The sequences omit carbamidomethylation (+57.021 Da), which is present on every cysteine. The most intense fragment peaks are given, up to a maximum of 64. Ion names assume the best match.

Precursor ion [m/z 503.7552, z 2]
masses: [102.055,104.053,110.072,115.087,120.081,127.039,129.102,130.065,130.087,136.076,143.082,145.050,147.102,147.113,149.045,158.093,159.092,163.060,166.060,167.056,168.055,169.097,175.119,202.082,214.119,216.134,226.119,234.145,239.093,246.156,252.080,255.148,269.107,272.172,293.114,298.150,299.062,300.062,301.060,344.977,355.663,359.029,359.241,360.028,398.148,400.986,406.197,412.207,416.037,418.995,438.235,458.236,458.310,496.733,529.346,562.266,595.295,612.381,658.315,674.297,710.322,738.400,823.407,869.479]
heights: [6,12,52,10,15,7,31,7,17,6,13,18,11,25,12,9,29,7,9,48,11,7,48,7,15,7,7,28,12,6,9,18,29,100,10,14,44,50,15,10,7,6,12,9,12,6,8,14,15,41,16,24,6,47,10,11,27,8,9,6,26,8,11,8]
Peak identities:
| m/z | ion |
|---|---|
| 147.113 | y(1) |
| 234.145 | y(2) |
| 738.400 | y(6) |
| 438.235 | y(7)++ |
| 269.107 | b(2) |
| 398.148 | b(3) |
| 674.297 | b(5) |
| 129.102 | y(1)-H2O |
| 130.087 | y(1)-NH3 |
| 216.134 | y(2)-H2O |
| 102.055 | Imm-E |
| 104.053 | Imm-M |
| 110.072 | Imm-H |
| 136.076 | Imm-Y |
What it could be:
1. MHEYLVSK 99%
Modifications: none
Matched intensity: 22%
Bond coverage: 6 of 7
Protein's organism: Chlamydomonas reinhardtii

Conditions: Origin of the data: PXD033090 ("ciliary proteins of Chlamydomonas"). Species: Chlamydomonas reinhardtii. Sample details: strain: 21gr (CC-1690, mt+); genotype: wild type; material: cilia. Proteins were digested with trypsin. The fragmentation method was HCD, and the measurements were made on Q Exactive HF.